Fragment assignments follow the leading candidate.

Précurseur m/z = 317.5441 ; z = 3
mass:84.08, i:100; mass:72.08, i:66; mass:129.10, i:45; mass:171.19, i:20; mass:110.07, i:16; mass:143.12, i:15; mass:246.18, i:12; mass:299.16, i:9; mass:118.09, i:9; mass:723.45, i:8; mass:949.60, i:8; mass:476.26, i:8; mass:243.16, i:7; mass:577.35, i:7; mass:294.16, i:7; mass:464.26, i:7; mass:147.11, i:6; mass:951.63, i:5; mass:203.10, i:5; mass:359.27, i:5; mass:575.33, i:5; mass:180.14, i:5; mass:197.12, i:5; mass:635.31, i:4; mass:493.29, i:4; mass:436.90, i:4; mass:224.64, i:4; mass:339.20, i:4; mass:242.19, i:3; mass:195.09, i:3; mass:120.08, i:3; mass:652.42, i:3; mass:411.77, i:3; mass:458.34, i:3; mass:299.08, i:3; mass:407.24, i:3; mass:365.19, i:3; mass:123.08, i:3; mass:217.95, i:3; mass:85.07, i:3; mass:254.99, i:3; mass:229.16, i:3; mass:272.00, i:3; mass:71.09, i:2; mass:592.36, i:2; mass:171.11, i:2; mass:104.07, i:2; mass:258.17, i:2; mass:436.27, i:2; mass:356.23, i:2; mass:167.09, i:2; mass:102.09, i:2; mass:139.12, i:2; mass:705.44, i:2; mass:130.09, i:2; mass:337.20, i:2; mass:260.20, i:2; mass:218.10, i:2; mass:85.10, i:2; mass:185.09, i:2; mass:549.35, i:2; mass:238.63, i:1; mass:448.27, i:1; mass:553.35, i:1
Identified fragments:
72.08	imm. V
84.08	imm. K-NH3
110.07	imm. H
118.09	y1
180.14	y3++
229.16	y2-NH3
238.63	b5-NH3++
246.18	y2
294.16	int(GHV)
339.20	b4-NH3
356.23	b4
359.27	y3
365.19	int(GIGH)
407.24	int(IGHV)
411.77	y8++
458.34	y4
476.26	b5-NH3
493.29	b5
575.33	b6-NH3
592.36	b6
652.42	y6
705.44	b7
Proposed peptides:
- KGIGHVIKV	very high, 98%
Modifications: none
Calculated mass: 949.6073 Da
Explained intensity: 55%
Backbone bonds with an ion: 7 of 8
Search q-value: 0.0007
Measured neutral mass: 949.610 Da

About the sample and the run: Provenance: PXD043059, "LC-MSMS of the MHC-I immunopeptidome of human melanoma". The sample was obtained from Homo sapiens. Sample details: extract: MHC class I immunoprecipitated peptides. Peptides analyzed as is, no protease digest. Data were collected on orbitrap.